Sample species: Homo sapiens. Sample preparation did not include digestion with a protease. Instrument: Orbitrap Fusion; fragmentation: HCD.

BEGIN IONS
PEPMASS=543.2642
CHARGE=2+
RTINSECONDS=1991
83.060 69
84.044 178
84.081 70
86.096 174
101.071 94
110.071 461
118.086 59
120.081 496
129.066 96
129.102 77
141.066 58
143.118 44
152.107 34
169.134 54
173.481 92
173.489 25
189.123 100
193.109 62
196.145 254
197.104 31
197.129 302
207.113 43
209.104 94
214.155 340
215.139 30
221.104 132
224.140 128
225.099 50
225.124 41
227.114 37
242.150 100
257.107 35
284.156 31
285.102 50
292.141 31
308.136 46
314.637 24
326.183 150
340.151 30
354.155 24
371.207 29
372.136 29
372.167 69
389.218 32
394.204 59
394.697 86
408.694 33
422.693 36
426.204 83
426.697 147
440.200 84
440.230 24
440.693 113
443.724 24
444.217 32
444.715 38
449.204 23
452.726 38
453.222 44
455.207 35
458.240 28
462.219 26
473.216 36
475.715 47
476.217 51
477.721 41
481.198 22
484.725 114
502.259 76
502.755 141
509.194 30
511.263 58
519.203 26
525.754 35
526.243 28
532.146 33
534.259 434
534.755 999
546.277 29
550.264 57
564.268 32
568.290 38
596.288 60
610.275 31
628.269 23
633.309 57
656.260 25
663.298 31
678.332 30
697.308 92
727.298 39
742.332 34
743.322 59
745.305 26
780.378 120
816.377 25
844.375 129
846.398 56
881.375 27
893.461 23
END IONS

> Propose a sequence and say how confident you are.
1. QLFSHM[+15.9949]HAV | secure, 99%

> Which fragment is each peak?
precursor-NH3++ 534.755
imm F 120.081
imm H 110.071
precursor-H2O++ 534.259
a2 214.155
imm Q-NH3 84.044
imm L/I 86.096
y3 326.183
y7 844.375
b2-H2O 224.140
y7-CH4SO 780.378
b8++ 484.725
b7-NH3++ 440.693
b2 242.150
y2 189.123
int HA 209.104
a1 101.071
y6 697.308
b7-H2O++ 440.200
int FSH 372.167
b5-NH3 596.288
y1 118.086
b6-NH3 743.322
precursor-CH4SO++ 511.263
y6-CH4SO 633.309
b8-H2O++ 13C 476.217
int HM[+15.9949] 285.102
int SH 225.099
b8-H2O++ 475.715
b2-NH3 225.124
y4 473.216
y7++ 422.693
y4-H2O 455.207
int HM[+15.9949]-CO 257.107
b6-H2O 742.332
b3 389.218
int SH-CO 197.104
y5 610.275
y6-H2O++ 340.151
int SHM[+15.9949]H 509.194
y5-CH4SO 546.277
int SHM[+15.9949] 372.136
b3-H2O 371.207
b4-H2O 458.240
int FSHM[+15.9949] 519.203
int FSH-H2O 354.155
y8-CH4SO 893.461
b7++ 449.204

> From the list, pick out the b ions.
b2, b3, b7 and b8.

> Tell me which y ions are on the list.
y1, y2, y3, y4, y5, y6 and y7.

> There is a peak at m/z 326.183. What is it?
The signal at m/z 326.183 corresponds to y3, namely the last 3 residues (HAV), charge 1+.

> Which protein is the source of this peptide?
Nicastrin (NCSTN, Q92542), residues 216 to 224.